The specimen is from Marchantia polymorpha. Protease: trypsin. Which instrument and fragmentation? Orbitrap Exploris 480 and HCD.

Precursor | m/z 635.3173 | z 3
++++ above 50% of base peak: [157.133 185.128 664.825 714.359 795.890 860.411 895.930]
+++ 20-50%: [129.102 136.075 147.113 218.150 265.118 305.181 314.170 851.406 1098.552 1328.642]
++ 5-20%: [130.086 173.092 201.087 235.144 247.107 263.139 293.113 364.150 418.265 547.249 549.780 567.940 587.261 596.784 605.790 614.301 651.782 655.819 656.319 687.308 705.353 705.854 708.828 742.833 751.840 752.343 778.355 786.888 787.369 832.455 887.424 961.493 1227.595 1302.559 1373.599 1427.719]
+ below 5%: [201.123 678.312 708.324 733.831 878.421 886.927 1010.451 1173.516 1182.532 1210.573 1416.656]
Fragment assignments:
mz,ion
129.10,y1-H2O+
130.09,y1-NH3+
136.08,Imm-Y
147.11,y1+
157.13,a2+
173.09,int(AE-CO)
185.13,b2+
201.09,int(AE)
201.12,y2-NH3+
218.15,y2+
235.14,int(YV-CO)
263.14,int(YV)
265.12,int(EY-CO)
293.11,int(EY)
305.18,y3+
314.17,b3+
364.15,int(AEY)
418.27,y4+
549.78,y9++
605.79,b10-H2O++
614.30,y10++
655.82,y11-H2O++
656.32,y11-H2O++ isotope
664.83,y11++
705.35,y12-H2O++
705.85,y12-H2O++ isotope
714.36,y12++
786.89,y13-H2O++
795.89,y13++
832.46,y7+
851.41,y14-H2O++
860.41,y14++
886.93,y15-H2O++
887.42,y15-NH3++
895.93,y15++
961.49,y8+
1098.55,y9+
1210.57,b10-H2O+
1227.60,y10+
1328.64,y11+
1427.72,y12+
Top candidate: LAEYVTEHEREELSAK [confident]
Modified residues: none; Formula: C82H130N22O30; Matched intensity: 88%; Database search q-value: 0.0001; Source protein: Uncharacterized protein (AXG93_209s1180, A0A176VHK3); Protein's organism: Marchantia polymorpha; Residues whose order the peaks leave open: R10-E12